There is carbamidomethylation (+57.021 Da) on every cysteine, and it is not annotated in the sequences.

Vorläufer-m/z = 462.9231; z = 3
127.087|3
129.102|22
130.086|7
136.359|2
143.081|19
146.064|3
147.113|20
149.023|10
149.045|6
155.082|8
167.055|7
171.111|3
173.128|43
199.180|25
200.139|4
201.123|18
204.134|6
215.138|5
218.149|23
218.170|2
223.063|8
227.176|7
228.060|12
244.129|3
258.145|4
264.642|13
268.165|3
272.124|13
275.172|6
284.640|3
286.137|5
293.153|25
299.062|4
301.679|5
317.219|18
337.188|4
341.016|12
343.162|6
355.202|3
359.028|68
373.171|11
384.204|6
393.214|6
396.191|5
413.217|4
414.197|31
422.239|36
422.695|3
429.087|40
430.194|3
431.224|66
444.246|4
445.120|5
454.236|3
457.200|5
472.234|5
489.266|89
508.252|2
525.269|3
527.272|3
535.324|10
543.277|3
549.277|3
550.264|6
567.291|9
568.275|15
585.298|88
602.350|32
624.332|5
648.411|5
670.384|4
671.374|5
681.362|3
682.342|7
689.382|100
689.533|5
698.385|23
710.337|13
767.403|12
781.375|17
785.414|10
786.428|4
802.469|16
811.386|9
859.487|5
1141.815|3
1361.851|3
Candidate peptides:
1) KSTNPGISIGDVAK [99%]
Chemical formula: C59H103N17O21
Calculated monoisotopic mass: 1385.7514 Da
Error: -2.9 ppm
Explained intensity: 61%
Bond coverage: 9 of 13
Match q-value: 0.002
From protein: High mobility group protein B3 (HMGB3, O15347)
Location: 112-125
Specificity: one end was not made by the enzyme
Identified fragments:
689.382  y7
489.266  y5
585.298  b6
431.224  b4
602.350  y6
414.197  b4-17
293.153  b6^2+
698.385  b7
218.149  y2
129.102  y1-18
147.113  y1
317.219  y3
201.123  y2-17
802.469  y8
568.275  b6-17
272.124  int. GDV
264.642  b5^2+
767.403  b8-18
373.171  int. SIGD
785.414  b8
567.291  b6-18
155.082  int. PG
130.086  y1-17
384.204  b8-18^2+
393.214  b8^2+
343.162  int. GDVA
286.137  int. IGD
671.374  y7-18
859.487  y9
301.679  y6^2+
258.145  int. GIS
670.384  a7
200.139  y2-18
413.217  b4-18
171.111  int. GI
681.362  b7-17
127.087  int. PG-28
284.640  b6-17^2+
268.165  int. PGI

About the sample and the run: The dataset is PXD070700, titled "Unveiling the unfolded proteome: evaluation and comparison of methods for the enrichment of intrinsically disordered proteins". Sample from Homo sapiens. Proteins were cut into peptides with trypsin. Instrument = Orbitrap Exploris 240; fragmentation = HCD.